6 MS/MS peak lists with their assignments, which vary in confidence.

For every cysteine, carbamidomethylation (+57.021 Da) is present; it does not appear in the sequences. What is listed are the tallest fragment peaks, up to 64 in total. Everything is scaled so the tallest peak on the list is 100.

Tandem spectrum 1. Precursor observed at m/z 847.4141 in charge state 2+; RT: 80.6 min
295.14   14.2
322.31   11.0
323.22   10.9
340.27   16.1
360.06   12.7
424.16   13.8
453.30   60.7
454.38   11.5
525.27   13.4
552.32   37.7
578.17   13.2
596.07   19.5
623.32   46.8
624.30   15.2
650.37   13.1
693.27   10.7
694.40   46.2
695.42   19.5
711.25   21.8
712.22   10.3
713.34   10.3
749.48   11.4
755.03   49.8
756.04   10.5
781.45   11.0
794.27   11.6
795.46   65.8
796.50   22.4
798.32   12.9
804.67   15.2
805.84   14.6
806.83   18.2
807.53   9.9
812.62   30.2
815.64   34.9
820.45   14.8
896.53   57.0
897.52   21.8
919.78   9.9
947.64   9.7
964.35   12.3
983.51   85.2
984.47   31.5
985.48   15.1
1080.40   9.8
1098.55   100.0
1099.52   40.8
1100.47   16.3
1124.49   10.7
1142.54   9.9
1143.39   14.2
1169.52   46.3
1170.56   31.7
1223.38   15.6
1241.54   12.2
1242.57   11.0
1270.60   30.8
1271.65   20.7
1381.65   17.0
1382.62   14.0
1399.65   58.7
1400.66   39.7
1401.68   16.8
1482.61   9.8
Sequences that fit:
  FM[Oxidation]ETADSTTAAVLQGK[Label:13C(6)15N(2)]: secure, 99%
Modifications: oxidation on M2 and a heavy SILAC label on K16; Backbone bonds with an ion: 13 of 15; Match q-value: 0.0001; Precursor neutral mass: 1692.814 Da
Peak annotations:
| m/z | ion |
|---|---|
| 295.14 | b2 |
| 340.27 | y3 |
| 424.16 | b3 |
| 453.30 | y4 |
| 454.38 | y4 13C |
| 525.27 | b4 |
| 552.32 | y5 |
| 578.17 | b5-H2O |
| 596.07 | b5 |
| 623.32 | y6 |
| 624.30 | y6 13C |
| 693.27 | b6-H2O |
| 694.40 | y7 |
| 695.42 | y7 13C |
| 711.25 | b6 |
| 712.22 | b6 13C |
| 795.46 | y8 |
| 796.50 | y8 13C |
| 798.32 | b7 |
| 896.53 | y9 |
| 897.52 | y9 13C |
| 983.51 | y10 |
| 984.47 | y10 13C |
| 1098.55 | y11 |
| 1099.52 | y11 13C |
| 1124.49 | b11-H2O |
| 1142.54 | b11 |
| 1169.52 | y12 |
| 1170.56 | y12 13C |
| 1241.54 | b12 |
| 1242.57 | b12 13C |
| 1270.60 | y13 |
| 1271.65 | y13 13C |
| 1381.65 | y14-H2O |
| 1399.65 | y14 |
| 1400.66 | y14 13C |
| 1482.61 | b14 |

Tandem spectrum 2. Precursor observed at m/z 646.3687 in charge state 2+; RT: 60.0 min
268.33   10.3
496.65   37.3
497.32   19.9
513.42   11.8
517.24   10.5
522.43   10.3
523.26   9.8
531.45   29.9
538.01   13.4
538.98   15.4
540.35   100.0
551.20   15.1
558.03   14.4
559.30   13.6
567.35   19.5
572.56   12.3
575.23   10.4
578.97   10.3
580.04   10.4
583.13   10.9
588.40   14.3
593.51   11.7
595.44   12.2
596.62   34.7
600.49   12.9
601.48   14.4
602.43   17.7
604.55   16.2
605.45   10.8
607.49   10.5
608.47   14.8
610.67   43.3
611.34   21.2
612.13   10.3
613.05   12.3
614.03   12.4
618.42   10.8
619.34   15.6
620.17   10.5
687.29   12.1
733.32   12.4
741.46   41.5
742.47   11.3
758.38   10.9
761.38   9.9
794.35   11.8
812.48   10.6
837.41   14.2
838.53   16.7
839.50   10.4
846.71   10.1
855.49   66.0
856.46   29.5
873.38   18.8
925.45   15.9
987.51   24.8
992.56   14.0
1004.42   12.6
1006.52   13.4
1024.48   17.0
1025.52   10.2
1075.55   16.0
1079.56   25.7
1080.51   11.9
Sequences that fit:
  VLSHNLCTVLK[Label:13C(6)15N(2)]: secure, 99%
Modifications: a heavy SILAC label on K11; Backbone bonds with an ion: 7 of 10; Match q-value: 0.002; Precursor neutral mass: 1290.723 Da
Peak annotations:
| m/z | ion |
|---|---|
| 268.33 | y2 |
| 496.65 | y8(2+) |
| 540.35 | y9(2+) |
| 551.20 | b5 |
| 596.62 | y10(2+) |
| 611.34 | y5-NH3 |
| 741.46 | y6 |
| 742.47 | y6 13C |
| 855.49 | y7 |
| 856.46 | y7 13C |
| 925.45 | b8 |
| 992.56 | y8 |
| 1006.52 | b9-H2O |
| 1024.48 | b9 |
| 1025.52 | b9 13C |
| 1079.56 | y9 |
| 1080.51 | y9 13C |

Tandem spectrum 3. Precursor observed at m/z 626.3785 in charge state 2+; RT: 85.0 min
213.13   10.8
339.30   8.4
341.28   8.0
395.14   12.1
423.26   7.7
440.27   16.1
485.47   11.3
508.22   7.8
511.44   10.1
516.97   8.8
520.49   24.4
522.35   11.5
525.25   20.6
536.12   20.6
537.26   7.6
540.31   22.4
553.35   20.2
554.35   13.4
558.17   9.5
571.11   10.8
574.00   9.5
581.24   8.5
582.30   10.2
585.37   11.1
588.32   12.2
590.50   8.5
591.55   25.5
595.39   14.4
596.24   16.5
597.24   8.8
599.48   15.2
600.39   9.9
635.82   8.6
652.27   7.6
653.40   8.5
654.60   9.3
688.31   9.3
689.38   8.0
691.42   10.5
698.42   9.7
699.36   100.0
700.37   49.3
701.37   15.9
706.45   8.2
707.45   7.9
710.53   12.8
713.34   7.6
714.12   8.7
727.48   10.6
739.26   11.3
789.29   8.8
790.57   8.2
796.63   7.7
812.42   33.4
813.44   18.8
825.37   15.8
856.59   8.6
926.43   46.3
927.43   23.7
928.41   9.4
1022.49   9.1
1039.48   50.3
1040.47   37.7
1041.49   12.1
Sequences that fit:
  LVINLSSSVSTK[Label:2H(4)]: secure, 99%
Modifications: a SILAC label on K12; Backbone bonds with an ion: 6 of 11; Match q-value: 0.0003; Precursor neutral mass: 1250.742 Da
Peak annotations:
| m/z | ion |
|---|---|
| 213.13 | b2 |
| 339.30 | y3 |
| 423.26 | b4-NH3 |
| 440.27 | b4 |
| 508.22 | y5-NH3 |
| 520.49 | y10(2+) |
| 525.25 | y5 |
| 553.35 | b5 |
| 699.36 | y7 |
| 700.37 | y7 13C |
| 727.48 | b7 |
| 812.42 | y8 |
| 813.44 | y8 13C |
| 926.43 | y9 |
| 927.43 | y9 13C |
| 1022.49 | y10-NH3 |
| 1039.48 | y10 |
| 1040.47 | y10 13C |

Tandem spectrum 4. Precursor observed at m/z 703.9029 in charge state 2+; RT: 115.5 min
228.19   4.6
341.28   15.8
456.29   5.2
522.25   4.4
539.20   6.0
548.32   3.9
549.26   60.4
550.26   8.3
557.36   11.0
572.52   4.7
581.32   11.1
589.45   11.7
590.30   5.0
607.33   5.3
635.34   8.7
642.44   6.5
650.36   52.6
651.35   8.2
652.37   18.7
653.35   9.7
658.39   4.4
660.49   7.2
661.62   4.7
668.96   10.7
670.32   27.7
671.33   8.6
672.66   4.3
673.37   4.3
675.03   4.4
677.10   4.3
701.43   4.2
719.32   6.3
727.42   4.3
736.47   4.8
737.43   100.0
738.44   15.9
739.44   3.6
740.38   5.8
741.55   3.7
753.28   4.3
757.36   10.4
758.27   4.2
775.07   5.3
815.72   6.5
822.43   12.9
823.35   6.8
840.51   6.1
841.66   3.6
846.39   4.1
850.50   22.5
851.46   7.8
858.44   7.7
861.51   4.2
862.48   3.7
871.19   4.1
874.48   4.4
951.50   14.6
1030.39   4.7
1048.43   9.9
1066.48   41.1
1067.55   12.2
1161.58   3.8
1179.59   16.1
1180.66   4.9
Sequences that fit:
  NLIDTLSTPLTGR[Label:13C(6)]: secure, 99%
Modifications: a heavy SILAC label on R13; Backbone bonds with an ion: 7 of 12; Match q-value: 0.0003; Precursor neutral mass: 1405.791 Da
Peak annotations:
| m/z | ion |
|---|---|
| 228.19 | b2 |
| 341.28 | b3 |
| 456.29 | b4 |
| 539.20 | b5-H2O |
| 549.26 | y5 |
| 550.26 | y5 13C |
| 557.36 | b5 |
| 581.32 | y11-H2O(2+) |
| 650.36 | y6 |
| 651.35 | y6 13C |
| 652.37 | b6-H2O |
| 670.32 | b6 |
| 671.33 | b6 13C |
| 719.32 | y7-H2O |
| 737.43 | y7 |
| 738.44 | y7 13C |
| 740.38 | b7-NH3 |
| 757.36 | b7 |
| 758.27 | b7 13C |
| 840.51 | b8-H2O |
| 841.66 | b8-H2O 13C |
| 850.50 | y8 |
| 851.46 | y8 13C |
| 858.44 | b8 |
| 951.50 | y9 |
| 1048.43 | y10-H2O |
| 1066.48 | y10 |
| 1067.55 | y10 13C |
| 1161.58 | y11-H2O |
| 1179.59 | y11 |
| 1180.66 | y11 13C |

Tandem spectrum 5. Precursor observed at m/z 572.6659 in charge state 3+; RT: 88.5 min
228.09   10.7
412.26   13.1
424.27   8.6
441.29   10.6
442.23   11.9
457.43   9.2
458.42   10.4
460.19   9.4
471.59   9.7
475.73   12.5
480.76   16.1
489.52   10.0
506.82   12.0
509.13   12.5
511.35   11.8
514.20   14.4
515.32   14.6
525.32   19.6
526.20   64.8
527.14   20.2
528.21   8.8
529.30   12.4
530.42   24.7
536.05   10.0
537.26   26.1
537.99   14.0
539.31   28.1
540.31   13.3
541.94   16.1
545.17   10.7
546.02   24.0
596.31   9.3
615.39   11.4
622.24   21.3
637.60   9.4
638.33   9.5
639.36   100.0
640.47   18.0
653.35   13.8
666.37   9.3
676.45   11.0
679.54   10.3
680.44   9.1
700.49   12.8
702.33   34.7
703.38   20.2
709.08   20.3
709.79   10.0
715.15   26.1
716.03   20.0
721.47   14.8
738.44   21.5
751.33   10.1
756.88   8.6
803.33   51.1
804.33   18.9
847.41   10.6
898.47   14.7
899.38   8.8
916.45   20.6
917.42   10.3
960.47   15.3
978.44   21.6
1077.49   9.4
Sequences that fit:
  EGIVK[Label:13C(6)15N(2)]QDSLVINLNR[Label:13C(6)15N(4)]: favoured, 80%
Precursor neutral mass: 1714.976 Da
Peak annotations:
| m/z | ion |
|---|---|
| 412.26 | y3 |
| 526.20 | y4 |
| 527.14 | y4 13C |
| 539.31 | b10(2+) |
| 639.36 | y5 |
| 640.47 | y5 13C |
| 709.08 | y12(2+) |
| 738.44 | y6 |
| 978.44 | b9 |
| 1077.49 | b10 |

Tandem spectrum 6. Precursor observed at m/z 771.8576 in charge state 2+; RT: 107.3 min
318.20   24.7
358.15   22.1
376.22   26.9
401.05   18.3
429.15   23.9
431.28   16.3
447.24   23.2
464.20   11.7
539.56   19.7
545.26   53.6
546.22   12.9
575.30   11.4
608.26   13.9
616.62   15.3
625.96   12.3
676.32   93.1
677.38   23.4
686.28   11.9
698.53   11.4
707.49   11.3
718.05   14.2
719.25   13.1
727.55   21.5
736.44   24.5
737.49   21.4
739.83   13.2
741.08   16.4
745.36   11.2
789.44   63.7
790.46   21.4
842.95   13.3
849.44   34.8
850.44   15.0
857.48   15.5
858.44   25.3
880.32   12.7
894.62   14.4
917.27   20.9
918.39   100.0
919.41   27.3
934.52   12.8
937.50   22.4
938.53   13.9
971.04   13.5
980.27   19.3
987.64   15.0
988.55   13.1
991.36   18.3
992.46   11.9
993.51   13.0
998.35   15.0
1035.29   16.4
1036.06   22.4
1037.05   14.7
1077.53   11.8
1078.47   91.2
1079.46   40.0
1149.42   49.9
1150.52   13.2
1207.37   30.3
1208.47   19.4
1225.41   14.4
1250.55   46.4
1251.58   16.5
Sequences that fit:
  EYTACELMNIYK[Label:13C(6)15N(2)]: secure, 99%
Modifications: a heavy SILAC label on K12; Backbone bonds with an ion: 10 of 11; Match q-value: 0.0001; Precursor neutral mass: 1541.701 Da
Peak annotations:
| m/z | ion |
|---|---|
| 318.20 | y2 |
| 431.28 | y3 |
| 545.26 | y4 |
| 546.22 | y4 13C |
| 575.30 | y9(2+) |
| 625.96 | y10(2+) |
| 676.32 | y5 |
| 677.38 | y5 13C |
| 707.49 | y11(2+) |
| 789.44 | y6 |
| 790.46 | y6 13C |
| 918.39 | y7 |
| 919.41 | y7 13C |
| 980.27 | b8-H2O |
| 998.35 | b8 |
| 1078.47 | y8 |
| 1079.46 | y8 13C |
| 1149.42 | y9 |
| 1150.52 | y9 13C |
| 1225.41 | b10 |
| 1250.55 | y10 |
| 1251.58 | y10 13C |

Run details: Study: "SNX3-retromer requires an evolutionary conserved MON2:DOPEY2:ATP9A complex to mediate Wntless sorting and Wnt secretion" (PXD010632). Sample organism: Homo sapiens. Sample conditions: strain: RPE-1; material: cell lysate; extract: GFP nanotrap immunoprecipitation; silac channels: GFP (light), GFP-SNX3 (medium), GFP-SNX12 (heavy). The proteins had been digested by trypsin. Setup: LTQ Orbitrap Velos, CID. Fragment m/z values are accurate only to about 0.5.